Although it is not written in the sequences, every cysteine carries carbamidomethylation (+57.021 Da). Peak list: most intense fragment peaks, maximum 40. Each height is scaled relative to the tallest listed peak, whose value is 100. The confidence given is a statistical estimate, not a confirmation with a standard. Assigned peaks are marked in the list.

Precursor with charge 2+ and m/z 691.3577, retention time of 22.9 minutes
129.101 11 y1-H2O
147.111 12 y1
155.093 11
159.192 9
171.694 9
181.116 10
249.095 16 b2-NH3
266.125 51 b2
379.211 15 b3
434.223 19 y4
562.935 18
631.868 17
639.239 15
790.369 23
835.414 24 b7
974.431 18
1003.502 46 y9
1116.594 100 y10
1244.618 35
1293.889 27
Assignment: HQINVDQISAEK
P(correct): 90%
Mods: none
Elemental formula: C58H96N18O21
Calculated mass: 1380.6997 Da
Share of listed intensity explained: 60%
Bonds covered: 5 of 11
Protein match: Regulatory protein zeste (z, P09956)
Residues: 265-276
Measured neutral mass: 1380.701 Da
Termini: one end was not made by the enzyme
Residues the ladder does not order: H1-Q2, N4-Q7, S9-E11

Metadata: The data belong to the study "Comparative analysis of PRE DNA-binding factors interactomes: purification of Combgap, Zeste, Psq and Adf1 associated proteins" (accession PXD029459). Sample organism: Drosophila melanogaster. Conditions of this sample: strain: S2 cells; material: nuclear extract; extract: immunoprecipitation eluate. Digested with trypsin. Note that the instrument was Orbitrap Fusion Lumos.